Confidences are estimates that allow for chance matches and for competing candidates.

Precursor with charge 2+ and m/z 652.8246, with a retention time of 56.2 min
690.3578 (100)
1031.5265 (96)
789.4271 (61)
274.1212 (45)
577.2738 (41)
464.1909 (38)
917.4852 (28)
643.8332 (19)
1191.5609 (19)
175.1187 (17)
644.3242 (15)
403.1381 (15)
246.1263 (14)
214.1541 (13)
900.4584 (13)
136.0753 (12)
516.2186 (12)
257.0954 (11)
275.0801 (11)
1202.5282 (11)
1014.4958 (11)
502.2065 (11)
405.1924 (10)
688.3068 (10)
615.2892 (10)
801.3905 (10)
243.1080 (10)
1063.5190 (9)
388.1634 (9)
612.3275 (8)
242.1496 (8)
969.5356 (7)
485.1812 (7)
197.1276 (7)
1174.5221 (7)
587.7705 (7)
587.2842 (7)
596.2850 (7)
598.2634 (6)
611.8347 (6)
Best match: IC[+57.0215]NQVLIC[+57.0215]ER (99%)
Fragment matches: 175.1187 [y1+] | 243.1080 [int NQ] | 246.1263 [a2+] | 274.1212 [b2+] | 275.0801 [int C[+57.0215]N] | 388.1634 [b3+] | 403.1381 [int C[+57.0215]NQ] | 464.1909 [y3+] | 502.2065 [int C[+57.0215]NQV] | 516.2186 [b4+] | 577.2738 [y4+] | 587.7705 [y9-NH3++] | 596.2850 [y9++] | 598.2634 [b5-NH3+] | 615.2892 [b5+] | 690.3578 [y5+] | 789.4271 [y6+] | 900.4584 [y7-NH3+] | 917.4852 [y7+] | 1014.4958 [y8-NH3+] | 1031.5265 [y8+] | 1174.5221 [y9-NH3+] | 1191.5609 [y9+]

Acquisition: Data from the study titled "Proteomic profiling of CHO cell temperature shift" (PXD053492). Material from Cricetulus griseus was analysed. Recorded for this sample: strain: CHO-K1 (monoclonal antibody producing); material: cells; medium: SFM-II; treatment: 37 °C (no shift). Digestion of the proteins employed trypsin. Precursors were fragmented using HCD; instrument: Orbitrap Eclipse.